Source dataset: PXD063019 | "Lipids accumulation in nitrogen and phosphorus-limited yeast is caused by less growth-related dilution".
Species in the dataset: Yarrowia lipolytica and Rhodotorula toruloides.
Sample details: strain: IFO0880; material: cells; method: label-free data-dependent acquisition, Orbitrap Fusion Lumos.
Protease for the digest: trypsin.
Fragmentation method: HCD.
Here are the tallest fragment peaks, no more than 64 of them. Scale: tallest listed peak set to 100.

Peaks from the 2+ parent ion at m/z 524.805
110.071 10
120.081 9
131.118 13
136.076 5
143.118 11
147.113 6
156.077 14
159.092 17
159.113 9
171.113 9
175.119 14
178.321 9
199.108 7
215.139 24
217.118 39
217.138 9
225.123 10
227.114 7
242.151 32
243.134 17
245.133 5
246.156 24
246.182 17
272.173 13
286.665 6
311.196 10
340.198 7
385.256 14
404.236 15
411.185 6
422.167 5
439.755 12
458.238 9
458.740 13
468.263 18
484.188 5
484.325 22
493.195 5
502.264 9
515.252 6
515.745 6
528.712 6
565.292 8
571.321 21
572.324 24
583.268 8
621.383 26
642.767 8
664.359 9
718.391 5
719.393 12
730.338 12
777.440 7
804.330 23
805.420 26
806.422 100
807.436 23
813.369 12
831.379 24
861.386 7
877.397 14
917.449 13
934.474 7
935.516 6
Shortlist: {"LGAWHVLPR": 0.99}
PTMs: none
Monoisotopic mass: 1047.5978 Da
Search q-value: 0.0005
Order not shown by the fragments: none
Fragment matches:
242.151  b3
621.383  y5
484.325  y4
468.263  y8^2
159.092  W immonium
404.236  y6^2
385.256  y3
175.119  y1
272.173  y2
439.755  y7^2
143.118  a2
311.196  y5^2
110.071  H immonium
171.113  b2
664.359  b6
565.292  b5
777.440  b7
935.516  y8